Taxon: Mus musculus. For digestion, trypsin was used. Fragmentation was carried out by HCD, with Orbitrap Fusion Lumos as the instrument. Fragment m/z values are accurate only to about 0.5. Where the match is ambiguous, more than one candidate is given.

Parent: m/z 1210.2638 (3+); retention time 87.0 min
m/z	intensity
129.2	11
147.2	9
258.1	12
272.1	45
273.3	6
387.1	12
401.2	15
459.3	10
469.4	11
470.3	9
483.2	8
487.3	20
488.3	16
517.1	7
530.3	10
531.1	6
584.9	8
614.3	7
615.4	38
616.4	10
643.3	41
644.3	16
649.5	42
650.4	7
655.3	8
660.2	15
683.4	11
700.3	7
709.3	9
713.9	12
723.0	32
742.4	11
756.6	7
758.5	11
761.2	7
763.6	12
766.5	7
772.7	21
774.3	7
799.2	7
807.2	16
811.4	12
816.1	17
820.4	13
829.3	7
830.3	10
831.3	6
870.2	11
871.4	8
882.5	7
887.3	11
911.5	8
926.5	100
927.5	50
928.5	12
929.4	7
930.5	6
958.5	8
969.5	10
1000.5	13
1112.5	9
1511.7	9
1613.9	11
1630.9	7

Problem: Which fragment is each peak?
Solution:
926.5 y8
927.5 y8 iso1
272.1 y2
649.5 b14 2+
643.3 y5
615.4 b6
723.0 b15 2+
772.7 b16 2+
487.3 b5
816.1 b17 2+
644.3 y5 iso1
401.2 y3
811.4 y7-H2O
469.4 b5-H2O
742.4 y6
1613.9 b17-NH3
969.5 b10
459.3 a5
530.3 y4
616.4 b6 iso1
1511.7 y14
1112.5 y10
584.9 b13 2+
871.4 y16 2+
756.6 y14 2+
1630.9 b17
829.3 y7

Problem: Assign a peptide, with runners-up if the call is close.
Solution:
1. KSATVKPGTVGAAEFVSPC(+57.02)ETGDNIGEPSVLEEPR [0.99]

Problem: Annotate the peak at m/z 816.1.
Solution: Peak m/z 816.1 -> b17 2+: the first 17 residues (KSATVKPGTVGAAEFVS), charge 2+.